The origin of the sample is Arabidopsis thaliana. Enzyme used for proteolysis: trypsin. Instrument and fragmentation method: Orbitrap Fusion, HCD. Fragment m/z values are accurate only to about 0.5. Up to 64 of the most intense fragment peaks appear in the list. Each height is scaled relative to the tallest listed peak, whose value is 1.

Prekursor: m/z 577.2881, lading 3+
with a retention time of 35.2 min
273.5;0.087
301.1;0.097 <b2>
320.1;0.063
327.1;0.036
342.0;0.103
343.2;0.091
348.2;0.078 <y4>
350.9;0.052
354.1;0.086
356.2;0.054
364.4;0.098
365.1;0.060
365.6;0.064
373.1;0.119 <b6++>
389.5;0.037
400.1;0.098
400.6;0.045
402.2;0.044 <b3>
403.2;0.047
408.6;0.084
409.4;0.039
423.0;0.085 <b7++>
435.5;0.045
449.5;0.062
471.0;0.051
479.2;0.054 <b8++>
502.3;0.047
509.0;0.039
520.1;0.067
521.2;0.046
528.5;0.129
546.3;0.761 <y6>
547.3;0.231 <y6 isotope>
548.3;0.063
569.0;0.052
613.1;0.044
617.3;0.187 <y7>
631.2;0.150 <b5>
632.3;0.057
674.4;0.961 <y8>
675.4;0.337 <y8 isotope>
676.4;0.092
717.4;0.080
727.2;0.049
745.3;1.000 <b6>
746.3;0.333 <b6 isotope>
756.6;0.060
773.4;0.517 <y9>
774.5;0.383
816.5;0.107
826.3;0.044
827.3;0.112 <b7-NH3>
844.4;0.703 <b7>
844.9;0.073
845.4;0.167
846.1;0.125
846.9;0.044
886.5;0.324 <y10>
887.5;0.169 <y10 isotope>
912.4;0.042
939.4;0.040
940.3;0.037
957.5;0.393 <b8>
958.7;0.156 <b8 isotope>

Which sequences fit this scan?
YHTDNNVLVGAPTGSGK (near certain, 99%)